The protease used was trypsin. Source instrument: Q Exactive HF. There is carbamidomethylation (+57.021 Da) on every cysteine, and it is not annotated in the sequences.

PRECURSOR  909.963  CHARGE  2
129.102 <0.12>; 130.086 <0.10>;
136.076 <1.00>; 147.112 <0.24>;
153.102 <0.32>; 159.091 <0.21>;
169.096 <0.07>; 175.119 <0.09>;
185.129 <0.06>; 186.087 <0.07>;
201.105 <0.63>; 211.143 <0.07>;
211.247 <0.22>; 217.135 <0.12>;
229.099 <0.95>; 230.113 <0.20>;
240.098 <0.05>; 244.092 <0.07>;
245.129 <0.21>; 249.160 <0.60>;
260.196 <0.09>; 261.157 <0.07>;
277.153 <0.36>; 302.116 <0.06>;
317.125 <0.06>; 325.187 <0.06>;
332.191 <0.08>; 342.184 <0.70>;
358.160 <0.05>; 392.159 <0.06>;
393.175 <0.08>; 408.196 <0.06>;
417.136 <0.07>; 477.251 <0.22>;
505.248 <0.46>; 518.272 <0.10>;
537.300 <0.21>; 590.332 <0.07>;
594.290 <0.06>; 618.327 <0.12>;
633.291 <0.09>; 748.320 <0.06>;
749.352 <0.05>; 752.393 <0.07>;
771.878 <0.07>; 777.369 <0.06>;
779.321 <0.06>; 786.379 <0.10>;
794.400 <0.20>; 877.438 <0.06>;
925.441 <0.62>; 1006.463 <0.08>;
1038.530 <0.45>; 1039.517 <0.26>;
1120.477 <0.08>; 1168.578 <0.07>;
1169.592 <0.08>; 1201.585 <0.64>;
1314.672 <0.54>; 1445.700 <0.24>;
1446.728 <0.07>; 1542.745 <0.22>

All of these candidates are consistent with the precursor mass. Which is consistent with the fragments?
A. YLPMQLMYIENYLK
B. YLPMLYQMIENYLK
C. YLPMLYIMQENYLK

Select C (YLPMLYIMQENYLK). b and y ions that find a matching peak: 10 for A, 12 for B and 14 for C.

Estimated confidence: high, 99%
Matched peaks:
immonium Y 136.076
internal PM 229.099
internal LPM 342.184
y(9) 1201.585
internal PM-CO 201.105
y(7) 925.441
a(2) 249.160
y(10) 1314.672
b(4) 505.248
y(8) 1038.530
b(2) 277.153
y(11) 1445.700
y(1) 147.112
a(4) 477.251
y(12) 1542.745
internal ML 245.129
y(4) 537.300
y(6) 794.400
b(5) 618.327
internal ML-CO 217.135
y(1)-H2O 129.102
y(1)-NH3 130.086
y(2) 260.196
y(12)^2 771.878
internal LP 211.143
a(5) 590.332
internal EN 244.092
y(6)-NH3 777.369
internal MLY 408.196